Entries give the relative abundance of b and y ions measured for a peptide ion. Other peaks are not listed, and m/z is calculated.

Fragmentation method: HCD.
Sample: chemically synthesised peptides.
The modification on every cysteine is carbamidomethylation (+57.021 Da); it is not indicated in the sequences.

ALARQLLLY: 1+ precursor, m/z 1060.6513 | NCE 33
(185.128, 16) <b2>,
(256.166, 8) <b3>,
(295.165, 3) <y2>,
(412.267, 97) <b4>,
(540.325, 27) <b5>,
(649.392, 5) <y5>,
(653.409, 21) <b6>,
(766.493, 47) <b7>,
(805.493, 11) <y6>,
(876.530, 12) <y7>,
(879.577, 100) <b8>

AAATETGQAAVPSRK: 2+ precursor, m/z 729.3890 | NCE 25
(143.081, 3) <b2>,
(147.113, 2) <y1>,
(214.119, 5) <b3>,
(303.214, 1) <y2>,
(315.166, 4) <b4>,
(390.246, 1) <y3>,
(444.209, 5) <b5>,
(457.264, 1) <y9^2>,
(487.299, 100) <y4>,
(507.788, 4) <y10^2>,
(545.257, 3) <b6>,
(572.309, 3) <y11^2>,
(586.367, 18) <y5>,
(622.833, 17) <y12^2>,
(656.336, 2) <b14^2>,
(657.404, 18) <y6>,
(658.352, 21) <y13^2>,
(693.870, 6) <y14^2>,
(728.441, 17) <y7>,
(730.337, 8) <b8>,
(801.374, 10) <b9>,
(856.500, 5) <y8>,
(872.411, 12) <b10>,
(913.521, 21) <y9>,
(971.479, 22) <b11>,
(1014.569, 23) <y10>,
(1143.612, 10) <y11>,
(1244.659, 4) <y12>,
(1311.665, 2) <b14>,
(1315.696, 3) <y13>

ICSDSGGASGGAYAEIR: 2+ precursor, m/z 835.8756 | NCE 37
(175.119, 50) <y1>,
(274.122, 44) <b2>,
(288.203, 71) <y2>,
(417.246, 5) <y3>,
(488.283, 18) <y4>,
(651.346, 16) <y5>,
(722.383, 9) <y6>,
(779.405, 27) <y7>,
(836.426, 63) <y8>,
(923.458, 100) <y9>,
(994.495, 33) <y10>,
(1051.517, 55) <y11>,
(1108.538, 79) <y12>,
(1195.570, 85) <y13>,
(1310.597, 32) <y14>,
(1397.629, 79) <y15>

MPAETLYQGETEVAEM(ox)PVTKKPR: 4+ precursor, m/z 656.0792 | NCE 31
(272.172, 14) <y2>,
(400.267, 11) <y3>,
(413.269, 12) <y7^2>,
(429.180, 7) <b4>,
(486.787, 18) <y8^2>,
(501.273, 3) <y13^3>,
(528.362, 4) <y4>,
(530.228, 12) <b5>,
(551.308, 30) <y9^2>,
(586.826, 100) <y10^2>,
(629.409, 16) <y5>,
(636.361, 100) <y11^2>,
(643.312, 53) <b6>,
(700.882, 43) <y12^2>,
(751.406, 57) <y13^2>,
(806.375, 35) <b7>,
(815.927, 6) <y14^2>,
(825.531, 53) <y7>,
(844.438, 34) <y15^2>,
(934.434, 19) <b8>,
(991.455, 16) <b9>,
(1101.609, 6) <y9>,
(1120.498, 12) <b10>,
(1172.646, 5) <y10>

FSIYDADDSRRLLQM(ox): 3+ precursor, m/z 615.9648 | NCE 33
(166.053, 71) <y1>,
(235.108, 29) <b2>,
(294.112, 2) <y2>,
(460.261, 20) <y7^2>,
(517.774, 15) <y8^2>,
(575.288, 3) <y9^2>,
(610.806, 32) <y10^2>,
(668.320, 34) <y11^2>,
(749.851, 100) <y12^2>,
(806.393, 56) <y13^2>,
(849.909, 63) <y14^2>

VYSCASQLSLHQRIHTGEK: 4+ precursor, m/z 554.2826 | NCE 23
(147.113, 2) <y1>,
(263.139, 13) <b2>,
(350.171, 1) <b3>,
(434.225, 1) <y4>,
(548.616, 20) <b14^3>,
(553.297, 3) <y9^2>,
(568.976, 5) <y15^3>,
(622.320, 11) <y16^3>,
(651.330, 100) <y17^3>,
(653.355, 5) <y11^2>,
(690.006, 1) <b18^3>,
(705.685, 26) <y18^3>,
(709.897, 4) <y12^2>,
(765.878, 1) <b13^2>,
(817.442, 6) <y14^2>,
(852.961, 10) <y15^2>

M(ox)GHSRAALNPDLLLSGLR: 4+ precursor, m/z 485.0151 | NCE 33
(175.119, 10) <y1>,
(288.203, 2) <y2>,
(345.224, 11) <y3>,
(364.169, 6) <b7^2>,
(420.711, 9) <b8^2>,
(432.257, 57) <y4>,
(477.732, 60) <b9^2>,
(526.259, 2) <b10^2>,
(545.341, 54) <y5>,
(583.772, 100) <b11^2>,
(640.314, 15) <b12^2>,
(658.425, 17) <y6>,
(727.330, 4) <b7>,
(771.509, 5) <y7>,
(840.414, 7) <b8>,
(954.457, 12) <b9>,
(1166.537, 5) <b11>,
(1279.621, 2) <b12>

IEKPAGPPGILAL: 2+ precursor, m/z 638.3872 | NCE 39
(132.102, 90) <y1>,
(203.139, 100) <y2>,
(243.134, 26) <b2>,
(316.223, 7) <y3>,
(347.200, 15) <b7^2>,
(371.229, 6) <b3>,
(395.727, 6) <b8^2>,
(424.237, 30) <b9^2>,
(480.779, 9) <b10^2>,
(486.329, 3) <y5>,
(539.319, 8) <b5>,
(583.381, 5) <y6>,
(596.340, 15) <b6>,
(680.434, 21) <y7>,
(693.393, 10) <b7>,
(847.467, 84) <b9>,
(905.545, 7) <y10>,
(960.551, 66) <b10>,
(1033.641, 4) <y11>,
(1073.635, 7) <b11>

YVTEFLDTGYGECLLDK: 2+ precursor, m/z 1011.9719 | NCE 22
(147.113, 7) <y1>,
(262.140, 25) <y2>,
(263.139, 26) <b2>,
(364.187, 15) <b3>,
(375.224, 16) <y3>,
(488.308, 7) <y4>,
(493.229, 20) <b4>,
(640.298, 30) <b5>,
(648.339, 17) <y5>,
(753.382, 27) <b6>,
(765.861, 11) <y13^2>,
(777.381, 8) <y6>,
(830.382, 4) <y14^2>,
(834.403, 48) <y7>,
(868.409, 24) <b7>,
(880.906, 51) <y15^2>,
(930.440, 3) <y16^2>,
(969.456, 21) <b8>,
(997.466, 31) <y8>,
(1026.478, 10) <b9>,
(1054.487, 65) <y9>,
(1155.535, 51) <y10>,
(1189.541, 13) <b10>,
(1246.563, 4) <b11>,
(1270.562, 100) <y11>,
(1375.605, 6) <b12>,
(1383.646, 66) <y12>,
(1530.714, 41) <y13>,
(1535.636, 4) <b13>,
(1648.720, 5) <b14>,
(1659.757, 12) <y14>,
(1760.805, 18) <y15>,
(1761.804, 12) <b15>,
(1876.831, 4) <b16>